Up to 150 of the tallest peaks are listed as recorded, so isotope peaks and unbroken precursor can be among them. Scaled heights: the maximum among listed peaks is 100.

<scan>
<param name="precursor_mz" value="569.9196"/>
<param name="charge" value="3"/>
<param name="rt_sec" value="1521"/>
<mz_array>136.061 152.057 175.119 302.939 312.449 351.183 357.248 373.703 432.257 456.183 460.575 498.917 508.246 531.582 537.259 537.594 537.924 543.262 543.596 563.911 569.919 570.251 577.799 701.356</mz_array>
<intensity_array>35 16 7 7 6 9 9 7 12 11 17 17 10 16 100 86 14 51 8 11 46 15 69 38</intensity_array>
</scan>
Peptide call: DDRS(+79.97)PAREPGDVSAR
Est. probability: 90%
Modified residues: phosphorylation on S4 | Calculated mass: 1706.7373 Da | Mass error: -0.2 ppm | Share of listed intensity explained: 68% | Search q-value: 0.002
Interpreted peaks: 537.259 precursor-98^3 | 537.594 precursor-98^3 13C | 577.799 y11^2 | 569.919 precursor^3 | 701.356 y7 | 570.251 precursor^3 13C | 537.924 precursor-98^3 13C2 | 432.257 y4 | 456.183 b4-98 | 563.911 precursor-18^3 | 351.183 y7^2 | 175.119 y1

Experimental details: The analysed material came from Homo sapiens. The sample: material: cancer cell line. Proteins were subjected to digestion with trypsin. Instrument for these spectra: Q Exactive Plus.